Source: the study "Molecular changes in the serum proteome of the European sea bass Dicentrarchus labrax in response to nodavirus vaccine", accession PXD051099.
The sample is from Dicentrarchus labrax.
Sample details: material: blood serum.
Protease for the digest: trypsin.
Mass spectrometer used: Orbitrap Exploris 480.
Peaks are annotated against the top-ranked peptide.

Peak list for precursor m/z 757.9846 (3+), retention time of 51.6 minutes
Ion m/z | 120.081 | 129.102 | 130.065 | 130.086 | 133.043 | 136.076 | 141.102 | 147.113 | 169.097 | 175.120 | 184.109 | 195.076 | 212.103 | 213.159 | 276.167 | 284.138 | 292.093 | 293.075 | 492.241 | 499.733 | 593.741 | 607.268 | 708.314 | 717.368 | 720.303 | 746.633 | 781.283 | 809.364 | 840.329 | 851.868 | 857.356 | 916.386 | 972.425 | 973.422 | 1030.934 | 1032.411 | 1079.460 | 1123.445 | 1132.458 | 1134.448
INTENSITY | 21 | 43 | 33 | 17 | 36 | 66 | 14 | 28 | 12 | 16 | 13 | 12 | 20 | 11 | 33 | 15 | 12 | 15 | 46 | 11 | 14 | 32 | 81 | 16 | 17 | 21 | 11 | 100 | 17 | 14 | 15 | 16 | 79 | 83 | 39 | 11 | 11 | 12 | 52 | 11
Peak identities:
y1 +R: 175.12
y2 +T: 276.17
y4 +SE: 492.24
y5 +D: 607.27
y6 +T: 708.31
y7 +T: 809.36
y8 +Y: 972.43
y9 +C[+57.0215]: 1132.46
y13(2+): 851.87
y14(2+) +E: 916.39
y15(2+) +N: 973.42
y16(2+) +D: 1030.93
y17(2+) +P: 1079.46
b2 +NP: 212.10
b7: 857.36
b2-17: 195.08
b7-17: 840.33
a2: 184.11
PW internal: 284.14
imm C(cam): 133.04
imm Y: 136.08
Hits:
* NPDNERMPWC[+57.0215]YTTDSETR	0.99
PTMs: carbamidomethylation on C10
Mass error: -0.0 ppm
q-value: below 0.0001
Protein match: Plasminogen (plg, A0A8C4EPU0)
Species: Dicentrarchus labrax
Order not fixed by the main ion series: R6-M7, P8-W9, S15-E16